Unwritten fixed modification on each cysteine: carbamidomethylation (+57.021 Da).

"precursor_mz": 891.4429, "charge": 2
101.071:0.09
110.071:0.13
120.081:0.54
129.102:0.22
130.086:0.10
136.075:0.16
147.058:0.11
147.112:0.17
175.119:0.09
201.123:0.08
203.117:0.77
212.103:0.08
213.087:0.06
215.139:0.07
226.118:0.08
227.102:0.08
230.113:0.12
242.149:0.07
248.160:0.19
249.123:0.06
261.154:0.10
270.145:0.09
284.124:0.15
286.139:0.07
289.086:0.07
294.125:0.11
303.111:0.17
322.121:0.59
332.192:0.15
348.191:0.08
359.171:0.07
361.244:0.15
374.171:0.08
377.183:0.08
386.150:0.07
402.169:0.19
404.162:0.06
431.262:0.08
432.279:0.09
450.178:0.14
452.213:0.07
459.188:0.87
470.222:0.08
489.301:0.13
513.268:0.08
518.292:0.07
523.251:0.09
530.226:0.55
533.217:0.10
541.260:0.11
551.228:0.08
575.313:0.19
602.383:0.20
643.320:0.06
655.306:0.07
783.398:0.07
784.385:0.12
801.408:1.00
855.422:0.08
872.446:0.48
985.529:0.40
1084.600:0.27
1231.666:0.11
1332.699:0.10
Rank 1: (carb)-FMQTFVLAPEGSVANK
Match confidence: confident
PTMs: carbamylation on the N-terminus; Formula: C80H124N20O24S; Theoretical neutral mass: 1780.8818 Da; Source protein: Ras GTPase-activating protein-binding protein 1 (G3BP1, Q13283); Residues: 108-123; Organism: Homo sapiens; Stretches of unproven order: F1-M2, P9-E10
Fragment matches:
y(1)+ +K	147.112
y(2)+ +N	261.154
y(3)+ +A	332.192
y(4)+ +V	431.262
y(5)+ +S	518.292
y(6)+ +G	575.313
y(8)+ +PE	801.408
y(9)+ +A	872.446
y(10)+ +L	985.529
y(11)+ +V	1084.600
y(12)+ +F	1231.666
b(2)+ +(carb)-FM	322.121
b(3)+ +Q	450.178
b(4)+ +T	551.228
y(1)-H2O+	129.102
y(1)-NH3+	130.086
y(8)-H2O+	783.398
y(8)-NH3+	784.385
y(9)-NH3+	855.422
b(4)-H2O+	533.217
a(2)+	294.125
internal QT-H2O	212.103
internal PE	227.102
internal QT	230.113
internal TF	249.123
internal PEG	284.124
internal TFV	348.191
internal QTF-H2O	359.171
internal QTF	377.183
internal PEGSV	470.222
internal PEGSVA	541.260
imm(Q)	101.071
imm(F)	120.081

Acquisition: Species of origin: Homo sapiens. Conditions of this sample: run type: fraction series; strain: MHCC97H; material: cells; health: hepatocellular carcinoma; method: Q Exactive, data-dependent LC-MS/MS. Fragmentation used: HCD.